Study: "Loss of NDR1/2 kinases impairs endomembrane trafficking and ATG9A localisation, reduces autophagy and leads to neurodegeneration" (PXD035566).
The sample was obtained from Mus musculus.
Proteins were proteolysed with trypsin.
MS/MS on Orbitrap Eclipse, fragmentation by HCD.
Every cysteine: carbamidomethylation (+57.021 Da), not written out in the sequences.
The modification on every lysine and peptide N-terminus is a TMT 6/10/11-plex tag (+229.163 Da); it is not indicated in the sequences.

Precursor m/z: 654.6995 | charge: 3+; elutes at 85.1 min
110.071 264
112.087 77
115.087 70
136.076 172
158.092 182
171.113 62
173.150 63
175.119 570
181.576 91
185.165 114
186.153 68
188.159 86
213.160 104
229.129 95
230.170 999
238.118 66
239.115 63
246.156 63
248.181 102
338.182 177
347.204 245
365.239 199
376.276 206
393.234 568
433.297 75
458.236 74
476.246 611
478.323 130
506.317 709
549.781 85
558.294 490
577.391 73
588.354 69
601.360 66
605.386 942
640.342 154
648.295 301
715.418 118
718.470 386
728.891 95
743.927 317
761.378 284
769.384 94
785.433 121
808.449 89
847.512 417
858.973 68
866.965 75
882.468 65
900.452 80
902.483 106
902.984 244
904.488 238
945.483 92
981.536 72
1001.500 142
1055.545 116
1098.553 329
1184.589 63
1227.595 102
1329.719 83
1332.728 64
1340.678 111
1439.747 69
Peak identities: y1 +R (175.119), y2 +A (246.156), y3 +T (347.204), y4 +E (476.246), y6 +GD (648.295), y7 +I (761.378), y10^2 +PTR (558.294), y13^2 +VIE (728.891), y14^2 +I (785.433), b1 +Y (393.234), b2 +I (506.317), b3 +V (605.386), b4 +I (718.470), b5 +E (847.512), b8^2 +PTR (601.360), b11^2 +IGD (743.927), b12^2 +E (808.449), b13^2 +T (858.973), y1-17 (158.092), y2-17 (229.129), y4-18 (458.236), y8-17 (900.452), y9-17 (1001.500), y10-17 (1098.553), y10-17^2 (549.781), y11-17 (1227.595), y12-17 (1340.678), y13-17 (1439.747), a1 (365.239), a2 (478.323), a3 (577.391), int IG (171.113), int IV-28 (185.165), int IV (213.160), int PTRIGD (640.342), imm. R-17 (112.087), imm. Y (136.076), cleaved tag (230.170)
Top hit: YIVIEPTRIGDETAR
Confidence: 0.99
Other possibilities: none close
Modified residues: only the fixed ones | Chemical formula: C84[13C]4H145N22[15N]O27 | Monoisotopic mass: 1961.0785 Da | Backbone bonds with an ion: 11 of 14 | Source protein: Transmembrane protein 11, mitochondrial (Tmem11, Q8BK08) | Residues the ladder does not order: P6-R8, G10-D11